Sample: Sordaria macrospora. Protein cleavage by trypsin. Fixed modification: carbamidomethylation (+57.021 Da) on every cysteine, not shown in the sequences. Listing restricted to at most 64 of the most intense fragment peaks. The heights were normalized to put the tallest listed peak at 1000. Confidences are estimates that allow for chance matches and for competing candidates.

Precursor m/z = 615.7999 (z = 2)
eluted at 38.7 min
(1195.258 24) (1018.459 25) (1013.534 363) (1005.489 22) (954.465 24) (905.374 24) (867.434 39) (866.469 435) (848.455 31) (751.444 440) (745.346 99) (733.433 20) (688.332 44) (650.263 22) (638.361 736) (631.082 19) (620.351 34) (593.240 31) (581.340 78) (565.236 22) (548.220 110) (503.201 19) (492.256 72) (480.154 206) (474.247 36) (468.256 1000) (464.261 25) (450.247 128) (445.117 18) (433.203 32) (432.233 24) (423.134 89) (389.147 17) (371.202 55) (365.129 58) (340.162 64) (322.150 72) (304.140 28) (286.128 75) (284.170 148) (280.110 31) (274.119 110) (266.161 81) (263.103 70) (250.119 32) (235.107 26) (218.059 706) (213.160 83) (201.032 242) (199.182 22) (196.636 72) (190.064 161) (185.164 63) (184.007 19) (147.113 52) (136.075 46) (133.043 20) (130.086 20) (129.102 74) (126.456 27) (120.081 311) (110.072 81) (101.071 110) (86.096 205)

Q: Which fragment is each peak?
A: {"immonium L/I": 86.096, "immonium H": 110.072, "immonium F": 120.081, "y1-H2O": 129.102, "y1-NH3": 130.086, "immonium C(cam)": 133.043, "y1": 147.113, "a2": 190.064, "b2": 218.059, "int. FD-CO": 235.107, "int. FD": 263.103, "y2-H2O": 266.161, "y2": 284.170, "int. PSH-H2O": 304.140, "int. PSH": 322.150, "b3": 365.129, "y3": 371.202, "int. CFD": 423.134, "y4-H2O": 450.247, "y4": 468.256, "b4": 480.154, "y5": 581.340, "b5": 593.240, "y6-H2O": 620.351, "y6": 638.361, "b6": 650.263, "y7-H2O": 733.433, "y7": 751.444, "y8-H2O": 848.455, "y8": 866.469, "y9": 1013.534}

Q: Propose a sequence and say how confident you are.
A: GCFDIGLPSHK
Confidence: very high, 99%
Runners-up: nothing close

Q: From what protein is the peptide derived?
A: UDP-N-acetylglucosamine diphosphorylase (SMACR_12608, A0A8S9A7S6), residues 130 to 140.

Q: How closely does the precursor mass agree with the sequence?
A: Error -0.8 ppm vs. calculated m/z 615.8004.

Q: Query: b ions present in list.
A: b2, b3, b4, b5 and b6.

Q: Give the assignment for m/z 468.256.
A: m/z 468.256 corresponds to y4, i.e. the last 4 residues (PSHK), charge 1+.